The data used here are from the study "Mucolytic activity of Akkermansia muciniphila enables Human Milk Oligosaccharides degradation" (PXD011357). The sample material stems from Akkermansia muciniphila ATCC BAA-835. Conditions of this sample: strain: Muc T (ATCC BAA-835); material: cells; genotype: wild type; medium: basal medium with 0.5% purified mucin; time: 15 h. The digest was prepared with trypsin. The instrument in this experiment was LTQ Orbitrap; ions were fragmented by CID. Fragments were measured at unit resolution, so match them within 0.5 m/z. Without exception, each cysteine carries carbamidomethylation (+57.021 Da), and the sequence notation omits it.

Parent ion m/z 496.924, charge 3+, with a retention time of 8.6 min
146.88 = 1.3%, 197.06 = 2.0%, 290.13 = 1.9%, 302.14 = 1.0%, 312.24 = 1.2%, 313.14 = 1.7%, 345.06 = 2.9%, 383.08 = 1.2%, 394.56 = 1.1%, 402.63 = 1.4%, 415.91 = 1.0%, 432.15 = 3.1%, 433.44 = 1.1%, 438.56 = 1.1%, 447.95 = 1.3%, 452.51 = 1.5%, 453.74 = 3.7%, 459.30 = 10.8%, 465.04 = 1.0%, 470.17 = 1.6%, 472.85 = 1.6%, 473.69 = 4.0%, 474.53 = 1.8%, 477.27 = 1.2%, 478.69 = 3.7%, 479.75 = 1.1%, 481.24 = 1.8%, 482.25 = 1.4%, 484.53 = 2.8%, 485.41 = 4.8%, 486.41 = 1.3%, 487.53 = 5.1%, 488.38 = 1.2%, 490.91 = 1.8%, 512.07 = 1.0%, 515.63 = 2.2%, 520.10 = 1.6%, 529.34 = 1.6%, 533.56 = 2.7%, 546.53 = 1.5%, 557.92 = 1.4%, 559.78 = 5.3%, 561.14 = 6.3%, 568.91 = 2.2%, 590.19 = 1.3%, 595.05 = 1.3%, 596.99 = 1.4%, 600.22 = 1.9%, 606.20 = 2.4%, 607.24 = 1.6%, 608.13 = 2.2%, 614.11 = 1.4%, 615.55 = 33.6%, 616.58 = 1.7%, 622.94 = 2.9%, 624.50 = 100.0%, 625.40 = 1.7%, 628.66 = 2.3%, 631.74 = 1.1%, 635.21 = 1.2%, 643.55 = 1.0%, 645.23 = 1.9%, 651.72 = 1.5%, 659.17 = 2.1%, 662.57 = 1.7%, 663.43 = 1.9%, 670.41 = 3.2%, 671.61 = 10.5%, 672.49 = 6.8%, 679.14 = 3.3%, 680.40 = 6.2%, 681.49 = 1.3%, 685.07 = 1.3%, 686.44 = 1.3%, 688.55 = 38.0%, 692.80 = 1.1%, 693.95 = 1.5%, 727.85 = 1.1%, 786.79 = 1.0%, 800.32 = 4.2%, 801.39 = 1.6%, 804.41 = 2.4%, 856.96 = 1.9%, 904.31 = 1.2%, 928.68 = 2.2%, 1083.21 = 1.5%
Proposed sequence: IKEENADKEGIDK
Reliability: firm, 99%
Theoretical neutral mass: 1487.7468 Da | Bonds covered: 8 of 12 | Measured neutral mass: 1487.750 Da | Order not shown by the fragments: E4-A6, G10-D12
Marked peaks: y6^2+ 345.06, y4 432.15, y12^3+ 459.30, y10^2+ 559.78, y5 561.14, y11^2+ 624.50, b12^2+ 671.61, y12^2+ 688.55, b7 800.32, b7 13C 801.39, y7 804.41